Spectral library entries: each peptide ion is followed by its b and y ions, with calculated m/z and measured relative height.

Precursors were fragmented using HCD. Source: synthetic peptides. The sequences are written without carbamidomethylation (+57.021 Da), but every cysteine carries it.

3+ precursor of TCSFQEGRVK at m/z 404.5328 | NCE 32
[147.113,17%] y1
[230.156,10%] y4^2+
[246.181,3%] y2
[262.086,27%] b2
[294.677,2%] y5^2+
[349.118,12%] b3
[358.706,11%] y6^2+
[402.282,2%] y3
[432.240,24%] y7^2+
[459.304,62%] y4
[475.756,34%] y8^2+
[496.186,2%] b4
[555.772,21%] y9^2+
[588.346,100%] y5
[716.405,87%] y6
[863.473,28%] y7
[950.505,9%] y8

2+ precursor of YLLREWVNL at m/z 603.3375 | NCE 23
[132.102,7%] y1
[246.145,58%] y2
[277.155,16%] b2
[345.213,8%] y3
[390.239,2%] b3
[431.235,4%] b6^2+
[480.769,7%] b7^2+
[531.293,4%] y4
[537.790,31%] b8^2+
[546.340,5%] b4
[675.382,7%] b5
[816.436,6%] y6
[861.462,23%] b6
[929.520,24%] y7
[960.530,100%] b7
[1042.604,3%] y8
[1074.573,20%] b8

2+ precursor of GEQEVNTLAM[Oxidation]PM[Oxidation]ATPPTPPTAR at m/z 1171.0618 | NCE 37
[175.119,10%] y1
[187.071,11%] b2
[246.156,3%] y2
[315.130,14%] b3
[347.204,1%] y3
[444.173,17%] b4
[444.257,3%] y4
[541.309,57%] y5
[543.241,4%] b5
[642.357,2%] y6
[739.410,9%] y7
[758.332,3%] b7
[836.462,100%] y8
[871.416,1%] b8
[937.510,10%] y9
[942.453,2%] b9
[1008.547,10%] y10
[1252.635,14%] y12
[1399.671,2%] y13
[1470.708,2%] y14
[1897.867,1%] b18

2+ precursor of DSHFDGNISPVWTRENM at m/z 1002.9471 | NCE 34
[264.101,2%] y2
[340.125,100%] b3
[487.194,29%] b4
[549.245,11%] y4
[602.221,29%] b5
[650.293,22%] y5
[659.242,10%] b6
[773.285,36%] b7
[836.372,30%] y6
[871.400,3%] b15^2+
[886.369,19%] b8
[901.918,14%] y15^2+
[928.422,3%] b16^2+
[935.440,5%] y7
[945.434,5%] y16^2+
[973.401,9%] b9
[1032.493,68%] y8
[1119.525,67%] y9
[1169.522,3%] b11
[1232.609,19%] y10
[1346.652,8%] y11
[1403.674,24%] y12
[1518.701,10%] y13

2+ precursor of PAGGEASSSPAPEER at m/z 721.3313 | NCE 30
[169.097,43%] b2
[175.119,12%] y1
[226.119,29%] b3
[283.140,24%] b4
[304.162,23%] y2
[412.183,32%] b5
[483.220,35%] b6
[530.257,42%] y4
[570.252,17%] b7
[698.347,100%] y6
[744.316,18%] b9
[785.379,53%] y7
[872.411,56%] y8
[959.443,88%] y9
[1030.480,62%] y10
[1216.544,29%] y12
[1273.566,65%] y13
[1344.603,22%] y14

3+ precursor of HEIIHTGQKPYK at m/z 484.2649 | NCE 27
[147.113,36%] y1
[267.109,54%] b2
[310.176,11%] y2
[315.672,100%] b5^2+
[360.706,2%] y6^2+
[366.195,55%] b6^2+
[380.193,31%] b3
[394.706,12%] b7^2+
[407.229,41%] y3
[411.229,64%] y7^2+
[458.735,16%] b8^2+
[479.759,34%] y8^2+
[493.277,92%] b4
[522.783,36%] b9^2+
[535.324,11%] y4
[536.301,12%] y9^2+
[571.309,12%] b10^2+
[592.843,47%] y10^2+
[630.336,30%] b5
[652.841,69%] b11^2+
[657.364,95%] y11^2+
[663.382,8%] y5
[720.404,61%] y6
[821.452,84%] y7
[916.464,7%] b8
[958.510,6%] y8
[1044.558,7%] b9

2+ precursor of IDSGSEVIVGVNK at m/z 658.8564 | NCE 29
[147.113,6%] y1
[229.118,77%] b2
[261.156,42%] y2
[316.150,15%] b3
[360.224,8%] y3
[373.172,4%] b4
[417.246,74%] y4
[460.204,13%] b5
[516.314,52%] y5
[544.801,6%] y11^2+
[589.246,7%] b6
[629.398,64%] y6
[688.315,15%] b7
[728.466,46%] y7
[801.399,6%] b8
[857.509,36%] y8
[944.541,23%] y9
[1001.563,34%] y10
[1088.595,100%] y11
[1203.622,55%] y12

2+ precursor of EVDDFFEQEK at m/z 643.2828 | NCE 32
[147.113,28%] y1
[229.118,6%] b2
[276.155,16%] y2
[404.214,24%] y3
[533.257,45%] y4
[680.325,100%] y5
[827.393,44%] y6
[942.420,28%] y7
[1057.447,85%] y8

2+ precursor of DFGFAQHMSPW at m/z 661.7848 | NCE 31
[205.097,11%] y1
[263.103,22%] b2
[302.150,100%] y2
[320.124,26%] b3
[389.182,7%] y3
[428.692,1%] y7^2+
[467.193,5%] b4
[511.213,1%] b9^2+
[538.230,4%] b5
[559.740,1%] b10^2+
[657.281,7%] y5
[666.288,2%] b6
[785.340,3%] y6
[803.347,9%] b7
[856.377,11%] y7
[934.388,9%] b8
[1021.420,20%] b9
[1060.467,12%] y9

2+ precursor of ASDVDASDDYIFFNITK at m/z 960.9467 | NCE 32
[147.113,7%] y1
[159.076,11%] b2
[248.160,30%] y2
[274.103,100%] b3
[361.245,12%] y3
[373.172,18%] b4
[475.287,40%] y4
[488.199,25%] b5
[559.236,11%] b6
[622.356,35%] y5
[646.268,4%] b7
[761.295,2%] b8
[769.424,59%] y6
[876.322,3%] b9
[882.508,21%] y7
[1039.385,3%] b10
[1045.572,13%] y8
[1152.469,2%] b11
[1160.599,13%] y9
[1275.626,18%] y10
[1299.538,1%] b12
[1362.658,34%] y11
[1433.695,17%] y12
[1548.722,22%] y13
[1647.790,1%] y14

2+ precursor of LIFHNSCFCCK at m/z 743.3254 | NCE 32
[147.113,14%] y1
[227.175,41%] b2
[307.143,43%] y2
[467.174,33%] y3
[511.303,13%] b4
[556.707,99%] y8^2+
[614.242,17%] y4
[625.346,9%] b5
[630.241,75%] y9^2+
[686.783,13%] y10^2+
[712.378,6%] b6
[774.273,18%] y5
[861.305,46%] y6
[872.408,10%] b7
[975.348,100%] y7
[1019.477,9%] b8
[1112.407,45%] y8
[1179.507,7%] b9
[1259.475,32%] y9
[1372.560,2%] y10

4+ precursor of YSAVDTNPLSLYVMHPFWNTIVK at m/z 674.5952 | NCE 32
[147.113,31%] y1
[246.181,33%] y2
[251.103,31%] b2
[322.140,16%] b3
[359.265,5%] y3
[421.208,15%] b4
[460.313,5%] y4
[502.782,11%] y8^2+
[536.235,6%] b5
[571.311,18%] y9^2+
[636.832,12%] y10^2+
[649.018,7%] y16^3+
[686.366,16%] y11^2+
[751.326,23%] b7
[760.435,9%] y6
[767.897,44%] y12^2+
[824.439,19%] y13^2+
[867.955,100%] y14^2+
[907.504,10%] y7
[924.497,13%] y15^2+
[973.024,19%] y16^2+
[1004.556,97%] y8
[1141.615,20%] y9
[1225.596,2%] b21^2+
[1272.656,17%] y10
[1371.724,5%] y11
[1534.787,3%] y12

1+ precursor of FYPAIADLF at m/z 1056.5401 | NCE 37
[166.086,14%] y1
[279.170,13%] y2
[311.139,100%] b2
[408.192,29%] b3
[479.229,15%] b4
[663.350,2%] b6
[746.408,2%] y7
[909.472,6%] y8

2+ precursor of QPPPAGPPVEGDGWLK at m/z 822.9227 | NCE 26
[147.113,3%] y1
[226.119,2%] b2
[260.197,3%] y2
[323.171,9%] b3
[446.276,1%] y3
[503.298,5%] y4
[548.283,1%] b6
[549.285,6%] y10^2+
[618.325,1%] y5
[645.336,1%] b7
[661.841,3%] y13^2+
[675.346,3%] y6
[710.367,100%] y14^2+
[758.893,7%] y15^2+
[804.389,3%] y7
[1000.510,4%] y9
[1097.563,20%] y10
[1142.548,1%] b12
[1154.584,14%] y11
[1199.569,1%] b13
[1225.621,3%] y12
[1322.674,7%] y13
[1419.727,19%] y14
[1498.733,1%] b15